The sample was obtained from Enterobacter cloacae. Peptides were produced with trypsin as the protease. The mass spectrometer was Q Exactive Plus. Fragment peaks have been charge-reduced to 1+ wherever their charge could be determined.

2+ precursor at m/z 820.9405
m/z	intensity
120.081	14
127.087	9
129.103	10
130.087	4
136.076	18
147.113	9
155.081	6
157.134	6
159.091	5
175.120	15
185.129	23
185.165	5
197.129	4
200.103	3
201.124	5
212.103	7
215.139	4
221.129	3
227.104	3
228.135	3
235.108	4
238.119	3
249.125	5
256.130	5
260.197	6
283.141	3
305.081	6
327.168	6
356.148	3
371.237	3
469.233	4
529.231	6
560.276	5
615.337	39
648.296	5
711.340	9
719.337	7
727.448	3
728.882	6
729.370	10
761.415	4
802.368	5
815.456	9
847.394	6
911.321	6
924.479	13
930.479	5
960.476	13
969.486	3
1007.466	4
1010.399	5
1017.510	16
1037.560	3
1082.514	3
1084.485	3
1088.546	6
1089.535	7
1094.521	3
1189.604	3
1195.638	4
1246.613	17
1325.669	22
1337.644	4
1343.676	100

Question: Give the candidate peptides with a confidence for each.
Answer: LALPGTASDTVPEEIK, 0.85

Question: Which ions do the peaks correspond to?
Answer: 127.087 internal PG-CO; 129.103 y1-H2O; 130.087 y1-NH3; 147.113 y1; 155.081 internal PG; 157.134 a2; 185.129 b2; 197.129 internal VP; 201.124 internal TV; 227.104 internal PE; 238.119 internal PGT-H2O; 256.130 internal PGT; 260.197 y2; 327.168 internal PGTA; 356.148 internal PEE; 469.233 internal PEEI; 615.337 y5; 728.882 y14²⁺; 815.456 y7; 930.479 y8; 1017.510 y9; 1088.546 y10; 1189.604 y11; 1246.613 y12; 1325.669 y13-H2O; 1343.676 y13

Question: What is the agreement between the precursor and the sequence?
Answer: The m/z calculates to 820.9407, so the error is -0.3 ppm.

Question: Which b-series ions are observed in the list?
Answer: b2.

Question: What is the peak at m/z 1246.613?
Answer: The peak at m/z 1246.613 is the ion y12, which here means the last 12 residues (GTASDTVPEEIK), charge 1+.

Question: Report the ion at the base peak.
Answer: m/z 1343.676 is identified as y13, representing the last 13 residues (PGTASDTVPEEIK), charge 1+.